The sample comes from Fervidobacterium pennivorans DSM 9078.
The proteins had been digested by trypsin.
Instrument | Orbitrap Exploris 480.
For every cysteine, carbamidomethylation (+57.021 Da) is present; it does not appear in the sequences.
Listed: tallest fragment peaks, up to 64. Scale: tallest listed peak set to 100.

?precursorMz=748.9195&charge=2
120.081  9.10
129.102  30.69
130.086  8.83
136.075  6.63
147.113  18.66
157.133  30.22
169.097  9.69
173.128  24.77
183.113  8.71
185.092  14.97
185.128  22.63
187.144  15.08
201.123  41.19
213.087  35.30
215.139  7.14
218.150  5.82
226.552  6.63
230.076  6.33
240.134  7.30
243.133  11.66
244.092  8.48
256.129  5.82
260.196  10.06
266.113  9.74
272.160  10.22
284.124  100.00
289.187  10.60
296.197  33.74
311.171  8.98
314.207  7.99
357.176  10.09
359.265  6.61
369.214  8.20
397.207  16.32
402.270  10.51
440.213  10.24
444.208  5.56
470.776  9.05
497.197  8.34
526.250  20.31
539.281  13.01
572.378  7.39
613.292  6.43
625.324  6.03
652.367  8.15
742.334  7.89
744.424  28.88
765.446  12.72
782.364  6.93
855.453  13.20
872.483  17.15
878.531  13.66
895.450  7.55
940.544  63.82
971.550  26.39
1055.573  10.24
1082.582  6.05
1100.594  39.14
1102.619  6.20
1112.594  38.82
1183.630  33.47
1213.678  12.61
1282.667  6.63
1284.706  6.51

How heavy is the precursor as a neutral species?
In daltons, 1495.824, from (m/z − 1.00728) × 2.

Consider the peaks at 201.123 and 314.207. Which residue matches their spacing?
gap=113.084; residue=leucine or isoleucine (L/I); residue mass=113.084

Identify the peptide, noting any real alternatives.
ISIAGDPVNEVIAAK
Conf.: near certain

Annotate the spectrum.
[(940.544, "y9"), (201.123, "b2"), (1112.594, "y11"), (296.197, "b3-H2O"), (1183.630, "y12"), (129.102, "y1-H2O"), (744.424, "y7"), (173.128, "a2"), (147.113, "y1"), (539.281, "b6-H2O"), (289.187, "y3"), (402.270, "y4"), (440.213, "internal-PVNE"), (1055.573, "y10"), (272.160, "y3-NH3"), (357.176, "internal-IAGD"), (470.776, "y9^2"), (311.171, "internal-PVN"), (130.086, "y1-NH3"), (183.113, "b2-H2O"), (244.092, "internal-AGD"), (652.367, "internal-PVNEVI"), (314.207, "b3"), (218.150, "y2")]

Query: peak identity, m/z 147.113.
The ion y1 gives the peak at m/z 147.113; it corresponds to the last residue (K), charge 1+.